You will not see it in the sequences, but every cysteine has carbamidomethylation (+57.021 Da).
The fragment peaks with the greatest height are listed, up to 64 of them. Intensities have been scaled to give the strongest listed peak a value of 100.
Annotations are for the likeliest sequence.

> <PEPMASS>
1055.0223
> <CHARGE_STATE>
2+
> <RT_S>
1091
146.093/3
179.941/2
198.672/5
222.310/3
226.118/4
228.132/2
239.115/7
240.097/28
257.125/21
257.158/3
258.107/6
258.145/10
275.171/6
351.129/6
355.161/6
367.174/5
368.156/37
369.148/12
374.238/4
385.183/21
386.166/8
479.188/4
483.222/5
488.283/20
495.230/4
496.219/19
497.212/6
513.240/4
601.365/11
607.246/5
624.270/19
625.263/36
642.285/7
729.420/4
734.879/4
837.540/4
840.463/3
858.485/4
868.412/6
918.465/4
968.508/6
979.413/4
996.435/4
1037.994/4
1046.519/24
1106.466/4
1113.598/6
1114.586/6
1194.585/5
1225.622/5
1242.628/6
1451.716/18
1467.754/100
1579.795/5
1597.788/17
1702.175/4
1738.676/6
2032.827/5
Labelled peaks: 226.118 -> int PQ, 228.132 -> int LN, 239.115 -> b2-H2O, 240.097 -> b2-NH3, 257.125 -> b2, 257.158 -> y2-H2O, 258.107 -> int QE, 258.145 -> y2-NH3, 275.171 -> y2, 355.161 -> int QEP, 367.174 -> b3-H2O, 368.156 -> b3-NH3, 374.238 -> y3, 385.183 -> b3, 386.166 -> int QQE, 483.222 -> int QQEP, 488.283 -> y4, 495.230 -> b4-H2O, 496.219 -> b4-NH3, 513.240 -> b4, 601.365 -> y5, 624.270 -> b5-H2O, 625.263 -> b5-NH3, 642.285 -> b5, 729.420 -> y6, 840.463 -> y7-NH3, 968.508 -> y8-NH3, 979.413 -> b8-NH3, 996.435 -> b8, 1046.519 -> prec-NH3²⁺, 1113.598 -> y9, 1225.622 -> y10-NH3, 1242.628 -> y10, 1467.754 -> y12
Matches:
1. QQQQEPQEQQQQLNVQK, very high, 99%
Chemical formula: C86H141N29O33 | Precursor mass error: +2.6 ppm | Intensity explained: 76% | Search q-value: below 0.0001 | Species: Sordaria macrospora

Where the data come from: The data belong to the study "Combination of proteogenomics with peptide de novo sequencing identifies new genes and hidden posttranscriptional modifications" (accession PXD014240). Sampled organism(s): Sordaria macrospora. Experimental condition: strain: R19027 (wild type); genotype: wild type; genome: PRJNA391581; material: mycelium; time: 7 days; medium: BMM liquid medium; method: trypsin digestion, pH 8. Digested with trypsin.